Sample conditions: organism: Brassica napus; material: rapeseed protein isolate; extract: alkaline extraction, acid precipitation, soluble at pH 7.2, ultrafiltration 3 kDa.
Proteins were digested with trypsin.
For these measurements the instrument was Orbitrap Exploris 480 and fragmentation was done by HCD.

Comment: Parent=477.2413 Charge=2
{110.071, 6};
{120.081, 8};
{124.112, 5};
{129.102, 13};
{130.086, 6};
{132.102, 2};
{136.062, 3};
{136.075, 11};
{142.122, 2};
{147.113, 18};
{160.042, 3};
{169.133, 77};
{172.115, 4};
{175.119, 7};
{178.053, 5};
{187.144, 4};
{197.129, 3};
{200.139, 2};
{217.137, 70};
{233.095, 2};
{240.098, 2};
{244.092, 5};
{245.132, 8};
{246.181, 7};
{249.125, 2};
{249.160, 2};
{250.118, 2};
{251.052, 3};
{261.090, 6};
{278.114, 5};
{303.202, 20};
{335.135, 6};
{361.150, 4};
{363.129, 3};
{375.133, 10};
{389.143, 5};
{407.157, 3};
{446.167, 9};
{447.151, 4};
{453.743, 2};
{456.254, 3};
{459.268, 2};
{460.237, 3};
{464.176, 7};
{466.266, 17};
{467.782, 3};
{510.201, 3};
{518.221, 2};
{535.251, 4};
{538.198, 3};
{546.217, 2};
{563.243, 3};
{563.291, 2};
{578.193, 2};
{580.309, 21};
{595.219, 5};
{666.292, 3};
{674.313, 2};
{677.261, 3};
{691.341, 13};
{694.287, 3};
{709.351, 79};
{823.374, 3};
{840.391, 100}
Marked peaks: y(1)-H2O 129.102, y(1)-NH3 130.086, immonium Y 136.075, y(1) 147.113, a(2) 217.137, ME-CO internal 233.095, EN internal 244.092, b(2) 245.132, y(2) 246.181, NY-CO internal 250.118, ME internal 261.090, NY internal 278.114, y(3) 303.202, NYG internal 335.135, MEN internal 375.133, ENY-H2O internal 389.143, ENY internal 407.157, ENYG internal 464.176, y(4) 466.266, MENY internal 538.198, y(5) 580.309, y(6)-H2O 691.341, y(6) 709.351, y(7) 840.391
First choice: IMENYGVK (near certain)
Mods: none
Share of listed intensity explained: 67%
Backbone bonds with an ion: 7 of 7
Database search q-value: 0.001
Precursor neutral mass: 952.468 Da
Stretches of unproven order: none